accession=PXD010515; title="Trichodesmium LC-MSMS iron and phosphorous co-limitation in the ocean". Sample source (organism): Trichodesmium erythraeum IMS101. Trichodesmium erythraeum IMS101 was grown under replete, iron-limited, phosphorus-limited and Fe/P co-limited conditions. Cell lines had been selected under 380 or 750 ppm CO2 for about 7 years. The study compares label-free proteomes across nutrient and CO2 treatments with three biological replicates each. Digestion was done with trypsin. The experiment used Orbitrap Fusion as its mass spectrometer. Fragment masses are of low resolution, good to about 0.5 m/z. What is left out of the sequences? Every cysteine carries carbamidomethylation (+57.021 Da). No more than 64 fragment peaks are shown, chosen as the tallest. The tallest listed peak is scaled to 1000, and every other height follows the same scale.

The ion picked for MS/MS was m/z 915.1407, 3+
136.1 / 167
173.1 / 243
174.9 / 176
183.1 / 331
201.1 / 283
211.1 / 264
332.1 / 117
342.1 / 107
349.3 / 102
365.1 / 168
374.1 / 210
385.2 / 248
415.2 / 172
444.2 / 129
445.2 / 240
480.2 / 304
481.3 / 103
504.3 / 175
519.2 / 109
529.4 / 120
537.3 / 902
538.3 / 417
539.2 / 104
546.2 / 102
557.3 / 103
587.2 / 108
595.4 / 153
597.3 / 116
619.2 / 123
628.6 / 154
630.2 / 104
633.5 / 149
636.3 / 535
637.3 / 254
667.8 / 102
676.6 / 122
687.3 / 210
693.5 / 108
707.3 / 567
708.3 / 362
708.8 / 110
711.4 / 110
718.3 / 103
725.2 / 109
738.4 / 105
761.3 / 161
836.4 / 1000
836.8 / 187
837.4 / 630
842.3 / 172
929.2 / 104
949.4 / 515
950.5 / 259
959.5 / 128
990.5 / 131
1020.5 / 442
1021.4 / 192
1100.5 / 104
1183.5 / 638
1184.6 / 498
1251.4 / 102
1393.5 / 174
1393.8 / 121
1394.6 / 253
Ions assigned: 480.2: y4; 537.3: y5; 636.3: y6; 707.3: y7; 836.4: y8; 949.4: y9; 1020.5: y10; 1183.5: y11; 1393.8: y13; 201.1: b2; 519.2: y5-H2O; 619.2: y6-NH3; 183.1: b2-H2O; 173.1: a2; 504.3: a4 or b8²⁺; 990.5: b8-NH3 or y18-H2O²⁺; 136.1: Imm-Y; 481.3: y4+i; 538.3: y5+i; 637.3: y6+i; 950.5: y9+i; 1021.4: y10+i; 1184.6: y11+i
Shortlist:
1. SLIW[Dioxidation]TLNM[Oxidation]ELTPIYAIEAVGSFAR (85%)
PTMs: dioxidation on W4 and oxidation on M8 | Formula: C125H195N29O38S | Calculated mass: 2742.3939 Da | Share of listed intensity explained: 56% | Cleavages seen: 10 of 23 | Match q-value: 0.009 | Species: Trichodesmium erythraeum | Observed mass: 2742.400 Da